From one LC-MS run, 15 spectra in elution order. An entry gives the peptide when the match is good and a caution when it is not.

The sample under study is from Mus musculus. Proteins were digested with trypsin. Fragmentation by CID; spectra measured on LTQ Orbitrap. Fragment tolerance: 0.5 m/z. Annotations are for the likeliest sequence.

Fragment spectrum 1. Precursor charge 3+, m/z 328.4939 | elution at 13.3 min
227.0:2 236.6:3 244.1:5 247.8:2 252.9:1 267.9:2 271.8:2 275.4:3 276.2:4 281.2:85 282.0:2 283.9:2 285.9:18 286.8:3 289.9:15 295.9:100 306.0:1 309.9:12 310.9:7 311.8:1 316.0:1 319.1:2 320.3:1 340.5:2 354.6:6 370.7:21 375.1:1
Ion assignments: y2 +TR 276.2 | y4++ +PV 236.6 | y6++ +TS(+79.97) 370.7 | b2 +SR 244.1 | b6++ 354.6 | parent-H3PO4+++ 295.9
Putative IDs:
1. SRTS(+79.97)PVTR (strong)
2. SRT(+79.97)SPVTR (very weak)
The doubt is over which residue is modified.

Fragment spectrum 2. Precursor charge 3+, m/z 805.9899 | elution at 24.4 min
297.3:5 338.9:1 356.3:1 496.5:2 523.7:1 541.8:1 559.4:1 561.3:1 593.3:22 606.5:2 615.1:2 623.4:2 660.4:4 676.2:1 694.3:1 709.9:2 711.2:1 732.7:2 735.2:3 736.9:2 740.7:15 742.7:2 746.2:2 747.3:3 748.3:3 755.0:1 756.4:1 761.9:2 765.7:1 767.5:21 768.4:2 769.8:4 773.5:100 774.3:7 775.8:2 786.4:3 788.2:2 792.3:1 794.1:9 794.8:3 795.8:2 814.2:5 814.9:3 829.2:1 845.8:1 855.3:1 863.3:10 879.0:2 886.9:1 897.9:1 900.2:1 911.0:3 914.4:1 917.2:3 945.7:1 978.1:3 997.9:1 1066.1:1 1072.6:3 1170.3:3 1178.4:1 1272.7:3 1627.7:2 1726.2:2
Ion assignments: y5 593.3 | y5++ 297.3 | y13++ 709.9 | b6 660.4 | b12 1170.3 | b16++ 786.4 | y7-H3PO4 747.3 | b9-NH3 814.2 | b18-H3PO4++ 863.3 | parent-H3PO4+++ 773.5
Putative IDs:
1. RESSTVGGGS(+79.97)GDEANSAT(+79.97)PPSHR (weak)
2. RESSTVGGGS(+79.97)GDEANS(+79.97)ATPPSHR (very weak)
3. RESS(+79.97)TVGGGSGDEANSAT(+79.97)PPSHR (very weak)
4. RES(+79.97)STVGGGSGDEANSAT(+79.97)PPSHR (very weak)
The doubt is over which residue is modified.

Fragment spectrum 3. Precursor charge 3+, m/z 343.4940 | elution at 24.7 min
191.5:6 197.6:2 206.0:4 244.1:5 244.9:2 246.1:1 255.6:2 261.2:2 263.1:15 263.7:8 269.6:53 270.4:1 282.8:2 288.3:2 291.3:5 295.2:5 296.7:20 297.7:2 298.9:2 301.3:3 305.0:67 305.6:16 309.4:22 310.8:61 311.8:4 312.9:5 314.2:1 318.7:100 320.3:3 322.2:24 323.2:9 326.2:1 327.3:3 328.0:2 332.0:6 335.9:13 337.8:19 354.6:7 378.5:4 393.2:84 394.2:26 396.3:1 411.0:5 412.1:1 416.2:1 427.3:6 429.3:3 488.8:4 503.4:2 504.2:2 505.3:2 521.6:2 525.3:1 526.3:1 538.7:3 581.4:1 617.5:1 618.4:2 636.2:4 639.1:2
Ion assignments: y2 +FR 322.2 | y4++ +QA 261.2 | b2 +SR 244.1 | b3 +S(+79.97) 411.0 | b5 +PQ 636.2 | b5++ 318.7 | b5-H3PO4++ 269.6 | b6-H3PO4++ 305.0 | y3 or y6++ 393.2 | parent-H3PO4+++ 310.8 | parent-H2O+++ 337.8 | b3 13C 412.1
Putative IDs:
1. SRS(+79.97)PQAFR (moderate)
2. S(+79.97)RSPQAFR (very weak)
The doubt is over which residue is modified.

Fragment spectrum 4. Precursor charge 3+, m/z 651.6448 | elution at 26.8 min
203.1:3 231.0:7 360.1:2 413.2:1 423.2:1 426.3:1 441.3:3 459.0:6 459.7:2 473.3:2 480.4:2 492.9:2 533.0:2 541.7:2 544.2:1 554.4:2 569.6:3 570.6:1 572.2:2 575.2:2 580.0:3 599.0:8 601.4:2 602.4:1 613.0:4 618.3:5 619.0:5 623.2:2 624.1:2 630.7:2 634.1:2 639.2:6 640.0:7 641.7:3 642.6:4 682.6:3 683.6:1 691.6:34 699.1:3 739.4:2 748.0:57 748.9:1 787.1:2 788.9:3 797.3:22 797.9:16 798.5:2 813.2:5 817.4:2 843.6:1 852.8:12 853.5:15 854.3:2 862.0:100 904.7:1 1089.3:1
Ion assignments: y10++ 541.7 | y13++ +SPD 691.6 | y15++ +VL 797.3 | y16++ +E 862.0 | b2 +TE 231.0 | b3 +E 360.1 | b5 +VL 572.2 | y16-H2O++ 852.8 | y11++ or y12-H3PO4++ 599.0 | y14++ or b14++ 748.0
Putative IDs:
1. TEEVLSPDGSPSKS(+79.97)PSKK (very weak)
2. TEEVLSPDGS(+79.97)PSKSPSKK (very weak)
3. TEEVLSPDGSPSKSPS(+79.97)KK (very weak)
4. TEEVLS(+79.97)PDGSPSKSPSKK (very weak)
The doubt is over which residue is modified.

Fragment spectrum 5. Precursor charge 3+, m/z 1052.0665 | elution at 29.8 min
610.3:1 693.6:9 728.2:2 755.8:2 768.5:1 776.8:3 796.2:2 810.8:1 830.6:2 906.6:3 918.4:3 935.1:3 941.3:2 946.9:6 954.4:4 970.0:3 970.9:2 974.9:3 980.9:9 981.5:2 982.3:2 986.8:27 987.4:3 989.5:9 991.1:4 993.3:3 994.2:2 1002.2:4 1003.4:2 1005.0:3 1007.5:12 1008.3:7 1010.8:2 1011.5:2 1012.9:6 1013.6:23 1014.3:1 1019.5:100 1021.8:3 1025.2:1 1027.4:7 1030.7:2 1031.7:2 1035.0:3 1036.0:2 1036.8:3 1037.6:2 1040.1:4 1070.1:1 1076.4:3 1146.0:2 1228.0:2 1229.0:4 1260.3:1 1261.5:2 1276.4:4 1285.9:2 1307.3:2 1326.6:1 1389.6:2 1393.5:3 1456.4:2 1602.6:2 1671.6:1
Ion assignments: y8 989.5 | y9 +S 1076.4 | y12++ +PPD 693.6 | y13++ +S(+79.97) 776.8 | y17++ 1010.8 | y20++ +GNV 1146.0 | y23++ +SSS 1276.4 | b16 1602.6 | b20++ 1040.1 | b26++ 1393.5 | b15-H3PO4 1389.6 | b17-H3PO4 1671.6 | b20-H3PO4++ 991.1 | a11 1007.5 | parent-H3PO4+++ 1019.5
Putative IDs:
1. NKGTSDSSSGNVS(+79.97)EGDS(+79.97)PPDSQEDTFHGR (weak)
2. NKGTSDS(+79.97)SSGNVSEGDS(+79.97)PPDSQEDTFHGR (very weak)
3. NKGTSDSS(+79.97)SGNVSEGDS(+79.97)PPDSQEDTFHGR (very weak)
4. NKGTSDSSS(+79.97)GNVSEGDS(+79.97)PPDSQEDTFHGR (very weak)
The doubt is over which residue is modified.

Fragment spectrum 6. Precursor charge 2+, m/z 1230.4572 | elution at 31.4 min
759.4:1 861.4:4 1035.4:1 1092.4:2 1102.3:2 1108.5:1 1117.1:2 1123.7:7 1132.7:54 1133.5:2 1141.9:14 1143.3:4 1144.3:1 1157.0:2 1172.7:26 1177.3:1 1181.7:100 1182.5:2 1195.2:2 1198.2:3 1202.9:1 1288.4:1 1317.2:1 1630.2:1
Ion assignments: -
Putative IDs: not identified

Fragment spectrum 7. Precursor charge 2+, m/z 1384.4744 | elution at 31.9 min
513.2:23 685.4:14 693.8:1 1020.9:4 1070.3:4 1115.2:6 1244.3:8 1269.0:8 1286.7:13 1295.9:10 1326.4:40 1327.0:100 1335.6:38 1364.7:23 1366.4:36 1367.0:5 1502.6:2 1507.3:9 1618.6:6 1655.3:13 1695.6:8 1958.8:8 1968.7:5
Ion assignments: y5 513.2 | y7 +GD 685.4 | y11 1115.2 | y12 +E 1244.3 | y14 +EE 1502.6 | b15 1968.7 | y18-H3PO4 1958.8 | b11-NH3 1507.3 | parent-H3PO4++ 1335.6
Putative IDs:
1. EHYS(+79.97)DS(+79.97)EEEEEEGEEDGDVAPAR (weak)
2. EHY(+79.97)SDS(+79.97)EEEEEEGEEDGDVAPAR (very weak)
3. EHY(+79.97)S(+79.97)DSEEEEEEGEEDGDVAPAR (very weak)
The doubt is over which residue is modified.

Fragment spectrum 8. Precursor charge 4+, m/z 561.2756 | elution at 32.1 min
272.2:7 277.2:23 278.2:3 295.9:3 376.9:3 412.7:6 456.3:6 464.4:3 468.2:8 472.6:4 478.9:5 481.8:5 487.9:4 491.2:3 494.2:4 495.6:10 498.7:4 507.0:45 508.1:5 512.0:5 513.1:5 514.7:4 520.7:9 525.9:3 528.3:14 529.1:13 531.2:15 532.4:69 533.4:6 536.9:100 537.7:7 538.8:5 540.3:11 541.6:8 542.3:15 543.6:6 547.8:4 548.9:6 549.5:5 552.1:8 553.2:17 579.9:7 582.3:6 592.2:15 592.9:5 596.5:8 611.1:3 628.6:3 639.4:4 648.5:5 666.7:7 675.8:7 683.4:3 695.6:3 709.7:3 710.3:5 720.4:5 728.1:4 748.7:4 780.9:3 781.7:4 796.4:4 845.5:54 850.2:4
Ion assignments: y4 456.3 | y5 +P 553.2 | y5++ 277.2 | y10++ 542.3 | y14+++ 520.7 | b2 +DR 272.2 | b4 +PV 468.2 | b15++ 845.5 | b16+++ +P 596.5 | b15-H3PO4++ 796.4 | y11++ or y16+++ 592.2 | parent-H3PO4++++ 536.9
Putative IDs:
1. DRPVSQPS(+79.97)LVGSKEEPPPSR (weak)
2. DRPVS(+79.97)QPSLVGSKEEPPPSR (very weak)
3. DRPVSQPSLVGS(+79.97)KEEPPPSR (very weak)
The doubt is over which residue is modified.

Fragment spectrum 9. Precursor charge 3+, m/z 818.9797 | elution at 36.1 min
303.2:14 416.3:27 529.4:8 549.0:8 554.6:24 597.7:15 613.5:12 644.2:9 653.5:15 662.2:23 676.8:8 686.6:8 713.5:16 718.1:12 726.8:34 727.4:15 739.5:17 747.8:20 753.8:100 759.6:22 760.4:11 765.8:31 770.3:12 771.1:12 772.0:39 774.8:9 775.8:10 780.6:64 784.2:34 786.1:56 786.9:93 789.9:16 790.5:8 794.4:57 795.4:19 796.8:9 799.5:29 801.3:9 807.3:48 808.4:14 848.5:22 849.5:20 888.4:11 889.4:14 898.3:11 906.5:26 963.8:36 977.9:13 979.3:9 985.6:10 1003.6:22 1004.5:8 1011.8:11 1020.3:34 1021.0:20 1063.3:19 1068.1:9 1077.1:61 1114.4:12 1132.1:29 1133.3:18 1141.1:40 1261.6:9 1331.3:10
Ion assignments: y2 +QR 303.2 | y3 +L 416.3 | y4 +L 529.4 | y5 +D 644.2 | y6 +D 759.6 | y7 +E 888.4 | y8 +D 1003.6 | y10 +EE 1261.6 | y12++ +ES 739.5 | y13++ +D 796.8 | b8++ 554.6 | b9++ +S 597.7 | b10++ +E 662.2 | b11++ +E 726.8 | b12++ +D 784.2 | b14++ +ED 906.5 | b15++ +D 963.8 | b16++ +L 1020.3 | b17++ +L 1077.1 | b18++ +Q 1141.1 | y8-H2O 985.6 | b9-H3PO4++ 549.0 | b10-H3PO4++ 613.5 | b17-H2O++ 1068.1 | b18-H2O++ 1132.1 | parent-H3PO4+++ 786.1 | y8 13C 1004.5
Putative IDs:
1. RRTS(+79.97)S(+79.97)DDESEEDEDDLLQR (very weak)
2. RRTSS(+79.97)DDES(+79.97)EEDEDDLLQR (very weak)
3. RRTS(+79.97)SDDES(+79.97)EEDEDDLLQR (very weak)
4. RRT(+79.97)S(+79.97)SDDESEEDEDDLLQR (very weak)
The doubt is over which residue is modified.

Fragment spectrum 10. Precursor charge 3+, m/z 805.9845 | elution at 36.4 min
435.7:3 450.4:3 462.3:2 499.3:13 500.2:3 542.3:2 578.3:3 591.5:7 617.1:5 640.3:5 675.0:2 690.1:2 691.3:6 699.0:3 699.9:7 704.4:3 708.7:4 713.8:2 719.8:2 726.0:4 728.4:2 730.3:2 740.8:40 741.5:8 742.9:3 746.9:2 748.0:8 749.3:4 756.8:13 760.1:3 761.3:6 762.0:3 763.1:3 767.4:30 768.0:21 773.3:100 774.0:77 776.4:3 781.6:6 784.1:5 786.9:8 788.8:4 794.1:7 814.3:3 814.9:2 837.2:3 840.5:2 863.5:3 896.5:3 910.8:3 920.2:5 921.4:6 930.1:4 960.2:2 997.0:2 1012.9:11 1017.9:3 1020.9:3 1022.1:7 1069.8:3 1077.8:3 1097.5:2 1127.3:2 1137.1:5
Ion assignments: y5 578.3 | y6 +I 691.3 | y8 +DD 921.4 | y13++ 768.0 | b13-H3PO4++ 756.8 | b14-H3PO4++ 814.3 | parent-H3PO4+++ 773.3
Putative IDs:
1. KRVDS(+79.97)ESDS(+79.97)DSEDDINSVMK (weak)
2. KRVDSES(+79.97)DS(+79.97)DSEDDINSVMK (very weak)
3. KRVDS(+79.97)ES(+79.97)DSDSEDDINSVMK (very weak)
The doubt is over which residue is modified.

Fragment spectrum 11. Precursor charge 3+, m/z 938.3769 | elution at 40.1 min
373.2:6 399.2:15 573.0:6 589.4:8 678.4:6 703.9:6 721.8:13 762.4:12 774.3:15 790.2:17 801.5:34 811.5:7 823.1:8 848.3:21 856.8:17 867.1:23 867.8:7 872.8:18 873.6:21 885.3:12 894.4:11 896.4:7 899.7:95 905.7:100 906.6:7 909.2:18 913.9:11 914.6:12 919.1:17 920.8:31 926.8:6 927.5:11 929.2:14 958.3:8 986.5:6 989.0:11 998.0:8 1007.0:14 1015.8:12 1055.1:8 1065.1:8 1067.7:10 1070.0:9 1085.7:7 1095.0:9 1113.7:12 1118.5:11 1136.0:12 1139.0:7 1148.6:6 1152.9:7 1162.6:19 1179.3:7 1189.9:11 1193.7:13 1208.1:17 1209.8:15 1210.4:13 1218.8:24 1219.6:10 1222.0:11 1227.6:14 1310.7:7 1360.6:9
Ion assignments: y5 589.4 | y7 +PD 801.5 | y10 +DDS 1118.5 | y12 +EL 1360.6 | y20++ 1208.1 | b3 +NRK 399.2 | b6 +PDY 774.3 | b13++ 848.3 | b16++ +DDS 1007.0 | b19++ +PDV 1162.6 | y9-NH3 986.5 | y22-H3PO4+++ 867.8 | b11-H3PO4++ 678.4 | b14-H3PO4++ 856.8 | b15-H3PO4++ 914.6 | b16-H3PO4++ 958.3 | b16-H2O++ 998.0 | b19-H3PO4++ 1113.7 | b21-H3PO4++ 1227.6 | parent-H3PO4+++ 905.7
Putative IDs:
1. NRKPDYSS(+79.97)S(+79.97)EEELDDSPDVLDSR (very weak)
2. NRKPDYS(+79.97)SS(+79.97)EEELDDSPDVLDSR (very weak)
3. NRKPDYS(+79.97)S(+79.97)SEEELDDSPDVLDSR (very weak)
The doubt is over which residue is modified.

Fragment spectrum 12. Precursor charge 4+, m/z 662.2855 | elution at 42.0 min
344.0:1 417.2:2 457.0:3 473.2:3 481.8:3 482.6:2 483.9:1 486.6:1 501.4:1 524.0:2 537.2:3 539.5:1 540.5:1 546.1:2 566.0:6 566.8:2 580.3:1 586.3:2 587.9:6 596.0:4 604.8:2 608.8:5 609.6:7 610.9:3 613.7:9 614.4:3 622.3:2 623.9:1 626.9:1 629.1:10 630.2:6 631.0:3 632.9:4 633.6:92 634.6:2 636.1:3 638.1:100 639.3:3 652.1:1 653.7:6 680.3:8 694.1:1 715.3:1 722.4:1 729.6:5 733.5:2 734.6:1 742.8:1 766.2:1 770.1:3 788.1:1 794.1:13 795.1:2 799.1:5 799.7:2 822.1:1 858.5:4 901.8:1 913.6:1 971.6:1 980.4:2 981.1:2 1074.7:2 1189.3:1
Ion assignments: y10++ 566.0 | y13++ +VVE 729.6 | y14++ +E 794.1 | y15++ +E 858.5 | b7-H3PO4++ 417.2 | b8-H3PO4++ 481.8 | b9-H3PO4++ 546.1 | b10-H3PO4++ 596.0 | b17-H3PO4++ 981.1 | parent-H3PO4++++ 638.1
Putative IDs:
1. DHS(+79.97)S(+79.97)QSEEEVVEGEKEVEALKK (weak)
2. DHS(+79.97)SQS(+79.97)EEEVVEGEKEVEALKK (very weak)
3. DHSS(+79.97)QS(+79.97)EEEVVEGEKEVEALKK (very weak)
The doubt is over which residue is modified.

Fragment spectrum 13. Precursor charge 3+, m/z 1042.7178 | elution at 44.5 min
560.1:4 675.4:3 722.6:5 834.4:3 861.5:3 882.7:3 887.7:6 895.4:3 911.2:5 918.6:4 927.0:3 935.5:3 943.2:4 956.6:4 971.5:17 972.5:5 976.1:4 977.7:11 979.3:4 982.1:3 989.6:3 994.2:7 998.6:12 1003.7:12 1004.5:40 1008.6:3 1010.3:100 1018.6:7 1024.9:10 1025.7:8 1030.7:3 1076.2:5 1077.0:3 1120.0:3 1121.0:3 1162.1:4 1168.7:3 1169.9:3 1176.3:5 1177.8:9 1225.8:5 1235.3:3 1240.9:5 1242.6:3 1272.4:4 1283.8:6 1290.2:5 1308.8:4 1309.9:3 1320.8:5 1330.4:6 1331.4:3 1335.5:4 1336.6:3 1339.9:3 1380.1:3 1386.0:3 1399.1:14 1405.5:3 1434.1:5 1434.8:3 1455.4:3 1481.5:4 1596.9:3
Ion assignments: y8 882.7 | y24++ 1399.1 | b5 560.1 | b6 +D 675.4 | b21++ 1240.9 | b25++ 1434.1 | y17-H3PO4++ 935.5 | y20-H3PO4++ 1120.0 | y21-H3PO4++ 1177.8 | b22-H3PO4++ 1242.6 | parent-H3PO4+++ 1010.3
Putative IDs:
1. VTETEDDSDS(+79.97)DS(+79.97)DDDEDDVHVTIGDIK (weak)
2. VTETEDDS(+79.97)DSDS(+79.97)DDDEDDVHVTIGDIK (very weak)
3. VTETEDDSDS(+79.97)DSDDDEDDVHVT(+79.97)IGDIK (very weak)
4. VTETEDDS(+79.97)DSDSDDDEDDVHVT(+79.97)IGDIK (very weak)
The doubt is over which residue is modified.

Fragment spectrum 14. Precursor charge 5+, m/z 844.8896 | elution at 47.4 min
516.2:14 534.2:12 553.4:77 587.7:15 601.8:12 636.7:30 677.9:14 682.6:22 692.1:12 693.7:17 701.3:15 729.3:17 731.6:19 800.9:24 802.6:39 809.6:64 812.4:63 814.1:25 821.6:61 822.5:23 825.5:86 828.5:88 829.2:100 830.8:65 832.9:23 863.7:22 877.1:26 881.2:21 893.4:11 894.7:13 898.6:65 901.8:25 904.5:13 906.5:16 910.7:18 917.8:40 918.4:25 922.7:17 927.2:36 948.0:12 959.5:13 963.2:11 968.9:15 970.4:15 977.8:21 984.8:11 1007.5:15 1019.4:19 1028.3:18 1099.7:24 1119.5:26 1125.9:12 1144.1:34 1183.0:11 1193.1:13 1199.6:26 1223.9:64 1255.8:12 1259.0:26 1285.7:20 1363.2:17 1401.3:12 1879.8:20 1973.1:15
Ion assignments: y5 553.4 | y6 +E 682.6 | y7 +F 829.2 | y10++ +EDE 601.8 | y15++ 910.7 | b8 1028.3 | b10++ +DE 636.7 | b11 +E 1401.3 | b11++ 701.3 | b18++ 1144.1 | y32-H2O++ 1973.1 | b10-H3PO4++ 587.7 | b7-H2O or b14++ 881.2 | parent-H3PO4^5 825.5
Putative IDs:
1. KEDS(+79.97)DEDEDEEDEDDS(+79.97)DEDEDDEEEDEFEPPIVK (strong)

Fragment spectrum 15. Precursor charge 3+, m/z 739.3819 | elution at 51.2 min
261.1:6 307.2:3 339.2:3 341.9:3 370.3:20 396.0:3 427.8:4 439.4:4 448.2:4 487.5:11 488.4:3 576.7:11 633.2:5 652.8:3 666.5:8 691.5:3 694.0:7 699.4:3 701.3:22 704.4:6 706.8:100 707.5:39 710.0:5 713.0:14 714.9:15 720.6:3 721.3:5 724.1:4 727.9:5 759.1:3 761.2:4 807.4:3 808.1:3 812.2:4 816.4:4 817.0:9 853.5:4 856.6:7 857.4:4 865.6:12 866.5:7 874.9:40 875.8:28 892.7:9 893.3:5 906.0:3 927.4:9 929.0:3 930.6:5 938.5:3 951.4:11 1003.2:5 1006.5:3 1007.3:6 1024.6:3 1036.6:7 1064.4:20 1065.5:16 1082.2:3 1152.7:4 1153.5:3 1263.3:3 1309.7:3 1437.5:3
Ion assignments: y2 +NK 261.1 | y4 +IL 487.5 | y6 +PD 699.4 | y8 +DL 927.4 | y10 +PK 1152.7 | y10++ 576.7 | y16++ 874.9 | b9 951.4 | b10 +I 1064.4 | b15++ 808.1 | b16++ +D 865.6 | b9-H3PO4 853.5 | b15-H3PO4++ 759.1 | b16-H3PO4++ 816.4 | parent-H3PO4+++ 706.8 | y4 13C 488.4 | b10 13C 1065.5 | y10 13C 1153.5
Putative IDs:
1. RGSS(+79.97)PGSLEIPKDLPDILNK (moderate)
2. RGS(+79.97)SPGSLEIPKDLPDILNK (very weak)
The doubt is over which residue is modified.